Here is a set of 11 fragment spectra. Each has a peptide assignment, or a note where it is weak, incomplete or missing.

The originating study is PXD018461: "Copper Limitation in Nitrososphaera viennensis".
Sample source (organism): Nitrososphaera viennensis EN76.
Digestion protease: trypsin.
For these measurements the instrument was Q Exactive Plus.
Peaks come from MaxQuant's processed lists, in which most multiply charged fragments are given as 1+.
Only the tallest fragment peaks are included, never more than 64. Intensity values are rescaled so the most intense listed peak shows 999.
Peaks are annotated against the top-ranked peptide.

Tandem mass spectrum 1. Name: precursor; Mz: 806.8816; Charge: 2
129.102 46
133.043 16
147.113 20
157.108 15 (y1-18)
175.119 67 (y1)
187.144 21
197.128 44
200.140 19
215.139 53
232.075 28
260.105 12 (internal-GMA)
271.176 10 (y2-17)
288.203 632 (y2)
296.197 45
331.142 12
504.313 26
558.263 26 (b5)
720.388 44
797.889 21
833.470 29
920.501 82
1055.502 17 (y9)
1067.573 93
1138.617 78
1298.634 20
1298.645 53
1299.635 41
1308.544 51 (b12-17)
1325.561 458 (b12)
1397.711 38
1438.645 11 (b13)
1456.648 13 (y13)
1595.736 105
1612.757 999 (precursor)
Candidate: RNGTEYGMAVMDIR
Match confidence: highly likely
Lower-ranked matches: none close
Chemical formula: C66H109N21O22S2
Intensity explained: 71%
Order not fixed by the main ion series: N2-E5, Y6-D12

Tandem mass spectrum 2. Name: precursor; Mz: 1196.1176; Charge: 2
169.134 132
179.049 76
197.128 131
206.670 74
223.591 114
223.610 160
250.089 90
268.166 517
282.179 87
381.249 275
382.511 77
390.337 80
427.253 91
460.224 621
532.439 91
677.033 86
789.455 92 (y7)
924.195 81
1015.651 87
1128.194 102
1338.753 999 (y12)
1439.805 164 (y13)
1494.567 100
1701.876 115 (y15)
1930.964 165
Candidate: IFNPAFDM[Oxidation]TPPELITGIITER
Match confidence: about even
Lower-ranked matches: none close

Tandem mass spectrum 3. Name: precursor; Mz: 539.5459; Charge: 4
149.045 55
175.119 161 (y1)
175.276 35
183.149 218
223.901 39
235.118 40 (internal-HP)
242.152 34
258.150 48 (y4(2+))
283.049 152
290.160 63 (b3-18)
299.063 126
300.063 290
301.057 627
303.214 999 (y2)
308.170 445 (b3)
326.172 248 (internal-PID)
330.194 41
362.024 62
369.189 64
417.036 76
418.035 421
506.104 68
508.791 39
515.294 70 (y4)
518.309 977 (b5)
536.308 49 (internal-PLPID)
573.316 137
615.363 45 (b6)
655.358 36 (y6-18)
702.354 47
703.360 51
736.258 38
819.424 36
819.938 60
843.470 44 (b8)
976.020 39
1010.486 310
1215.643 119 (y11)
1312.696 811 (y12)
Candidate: AVHPLPIDPTGRVESAPDKR
Match confidence: highly likely
Lower-ranked matches: none close
Chemical formula: C94H155N29O29
Intensity explained: 58%
Order not fixed by the main ion series: A1-H3, P4-L5, I7-D8, T10-A16, P17-D18

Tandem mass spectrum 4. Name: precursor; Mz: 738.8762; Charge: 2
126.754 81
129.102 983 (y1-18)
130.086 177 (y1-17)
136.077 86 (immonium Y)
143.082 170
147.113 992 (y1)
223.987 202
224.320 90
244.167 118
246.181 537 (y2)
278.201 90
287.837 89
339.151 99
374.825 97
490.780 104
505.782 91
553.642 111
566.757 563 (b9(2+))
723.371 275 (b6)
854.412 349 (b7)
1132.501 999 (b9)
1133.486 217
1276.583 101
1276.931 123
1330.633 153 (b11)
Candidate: RHAMNIMYDVVK
Match confidence: highly likely
Lower-ranked matches: none close
Chemical formula: C64H105N19O17S2
Intensity explained: 74%
Order not fixed by the main ion series: R1-I6, Y8-D9

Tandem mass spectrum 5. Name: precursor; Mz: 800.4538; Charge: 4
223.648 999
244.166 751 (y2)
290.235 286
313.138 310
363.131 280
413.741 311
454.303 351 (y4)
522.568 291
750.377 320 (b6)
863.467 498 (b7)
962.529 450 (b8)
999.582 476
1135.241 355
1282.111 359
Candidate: QHELLELVQLLNNDPEVHGILVQLPLPK
Match confidence: about even
Lower-ranked matches: none close

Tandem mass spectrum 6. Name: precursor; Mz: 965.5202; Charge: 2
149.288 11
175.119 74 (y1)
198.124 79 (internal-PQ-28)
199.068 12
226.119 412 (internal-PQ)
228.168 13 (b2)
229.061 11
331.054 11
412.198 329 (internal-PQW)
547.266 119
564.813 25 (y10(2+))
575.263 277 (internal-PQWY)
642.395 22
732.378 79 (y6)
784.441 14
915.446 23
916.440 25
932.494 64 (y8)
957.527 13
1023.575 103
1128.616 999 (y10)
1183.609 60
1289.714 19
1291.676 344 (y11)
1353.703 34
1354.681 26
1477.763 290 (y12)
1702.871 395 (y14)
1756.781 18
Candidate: KVPQWYPVSISGYHIR
Match confidence: highly likely
Lower-ranked matches: none close
Chemical formula: C92H136N24O22
Intensity explained: 87%
Order not fixed by the main ion series: K1-V2, P3-Q4, P7-V8, S9-I10, S11-I15

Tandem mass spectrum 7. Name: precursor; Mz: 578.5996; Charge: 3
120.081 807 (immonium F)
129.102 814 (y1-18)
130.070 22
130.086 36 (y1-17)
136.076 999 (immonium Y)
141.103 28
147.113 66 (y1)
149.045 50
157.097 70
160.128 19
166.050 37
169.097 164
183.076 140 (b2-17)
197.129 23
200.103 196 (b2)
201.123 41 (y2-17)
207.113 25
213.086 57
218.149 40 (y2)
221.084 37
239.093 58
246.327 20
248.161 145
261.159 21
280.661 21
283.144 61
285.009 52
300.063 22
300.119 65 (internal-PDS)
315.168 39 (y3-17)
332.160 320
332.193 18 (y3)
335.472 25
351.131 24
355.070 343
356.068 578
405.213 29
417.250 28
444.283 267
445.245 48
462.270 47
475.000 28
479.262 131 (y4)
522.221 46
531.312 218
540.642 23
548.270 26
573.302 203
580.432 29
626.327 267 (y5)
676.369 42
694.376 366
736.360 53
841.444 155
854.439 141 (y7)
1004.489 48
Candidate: AQPDSSYMDLFFNAK
Match confidence: almost certain
Lower-ranked matches: none close
Chemical formula: C78H112N18O25S
Intensity explained: 49%
Order not fixed by the main ion series: A1-Q2, P3-M8, D9-L10

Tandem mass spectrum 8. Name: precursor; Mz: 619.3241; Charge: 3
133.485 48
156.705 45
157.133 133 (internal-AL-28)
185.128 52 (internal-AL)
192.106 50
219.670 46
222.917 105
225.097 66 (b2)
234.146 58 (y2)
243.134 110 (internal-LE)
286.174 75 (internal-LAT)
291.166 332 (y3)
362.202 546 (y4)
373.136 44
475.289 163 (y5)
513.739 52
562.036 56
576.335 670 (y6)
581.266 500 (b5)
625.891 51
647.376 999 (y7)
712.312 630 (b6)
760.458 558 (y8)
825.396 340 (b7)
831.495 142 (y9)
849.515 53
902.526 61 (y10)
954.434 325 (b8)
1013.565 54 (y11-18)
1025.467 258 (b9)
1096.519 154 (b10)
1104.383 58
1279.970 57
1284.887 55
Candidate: SHLNEMLEAALATIAGSK
Match confidence: almost certain
Lower-ranked matches: none close
Chemical formula: C79H134N22O27S
Intensity explained: 90%
Order not fixed by the main ion series: S1-H2, L3-E5, S17-K18

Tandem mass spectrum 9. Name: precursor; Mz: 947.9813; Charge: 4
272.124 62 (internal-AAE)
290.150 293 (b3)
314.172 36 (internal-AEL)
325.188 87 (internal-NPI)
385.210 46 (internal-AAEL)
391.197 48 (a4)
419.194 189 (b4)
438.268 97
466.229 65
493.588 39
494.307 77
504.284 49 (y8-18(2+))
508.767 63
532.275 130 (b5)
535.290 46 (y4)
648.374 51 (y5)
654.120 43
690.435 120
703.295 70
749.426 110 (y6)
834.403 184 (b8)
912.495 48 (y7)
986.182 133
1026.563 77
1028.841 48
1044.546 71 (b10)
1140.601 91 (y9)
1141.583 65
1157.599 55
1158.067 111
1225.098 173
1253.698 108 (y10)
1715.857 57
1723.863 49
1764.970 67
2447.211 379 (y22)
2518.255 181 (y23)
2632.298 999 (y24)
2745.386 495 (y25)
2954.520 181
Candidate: FAAELSTNPIINAGSGSEEHPTQALLDLYTIMKEK
Match confidence: highly likely
Lower-ranked matches: none close
Chemical formula: C167H266N42O56S
Intensity explained: 70%
Order not fixed by the main ion series: F1-A3, S6-N8, P9-I10, G14-L25, D27-L28, M32-K35

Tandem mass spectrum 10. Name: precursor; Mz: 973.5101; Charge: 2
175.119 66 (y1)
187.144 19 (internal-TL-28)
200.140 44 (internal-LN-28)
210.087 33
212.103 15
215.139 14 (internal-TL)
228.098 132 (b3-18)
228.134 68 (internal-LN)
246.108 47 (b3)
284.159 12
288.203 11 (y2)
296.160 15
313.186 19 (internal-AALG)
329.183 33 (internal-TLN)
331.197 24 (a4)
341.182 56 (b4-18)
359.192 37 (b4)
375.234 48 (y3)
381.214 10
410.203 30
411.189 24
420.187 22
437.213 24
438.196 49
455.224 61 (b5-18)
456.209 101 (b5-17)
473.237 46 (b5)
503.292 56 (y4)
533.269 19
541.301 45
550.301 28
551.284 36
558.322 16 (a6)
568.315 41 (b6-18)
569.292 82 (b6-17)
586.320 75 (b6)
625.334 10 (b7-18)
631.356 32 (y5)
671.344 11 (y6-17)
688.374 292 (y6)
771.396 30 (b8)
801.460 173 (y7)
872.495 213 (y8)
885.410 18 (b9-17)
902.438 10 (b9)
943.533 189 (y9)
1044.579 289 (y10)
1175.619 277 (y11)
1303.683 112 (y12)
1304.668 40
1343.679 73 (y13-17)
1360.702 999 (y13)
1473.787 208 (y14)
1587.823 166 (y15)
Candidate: GSTLNIGQMTAALGQQSIR
Match confidence: almost certain
Lower-ranked matches: none close
Chemical formula: C80H140N26O28S
Intensity explained: 91%
Order not fixed by the main ion series: G1-T3

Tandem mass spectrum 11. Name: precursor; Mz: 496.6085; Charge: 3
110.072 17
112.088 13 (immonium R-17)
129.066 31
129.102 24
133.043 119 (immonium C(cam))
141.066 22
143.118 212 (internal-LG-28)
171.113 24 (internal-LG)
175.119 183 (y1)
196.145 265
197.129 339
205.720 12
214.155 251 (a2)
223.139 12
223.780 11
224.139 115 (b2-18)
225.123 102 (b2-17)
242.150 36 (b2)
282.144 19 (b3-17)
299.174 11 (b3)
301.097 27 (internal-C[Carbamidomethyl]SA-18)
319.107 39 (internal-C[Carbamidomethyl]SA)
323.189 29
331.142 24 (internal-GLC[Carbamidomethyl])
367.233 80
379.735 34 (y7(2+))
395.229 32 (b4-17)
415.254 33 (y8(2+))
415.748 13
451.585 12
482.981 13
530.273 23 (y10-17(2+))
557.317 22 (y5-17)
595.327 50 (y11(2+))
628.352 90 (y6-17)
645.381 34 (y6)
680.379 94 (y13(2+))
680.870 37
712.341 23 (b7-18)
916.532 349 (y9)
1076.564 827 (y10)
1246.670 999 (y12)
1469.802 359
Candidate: QLGLC[Carbamidomethyl]SAIAATARR
Match confidence: almost certain
Lower-ranked matches: none close
Chemical formula: C61H110N22O19S
Intensity explained: 75%
Order not fixed by the main ion series: A9-R13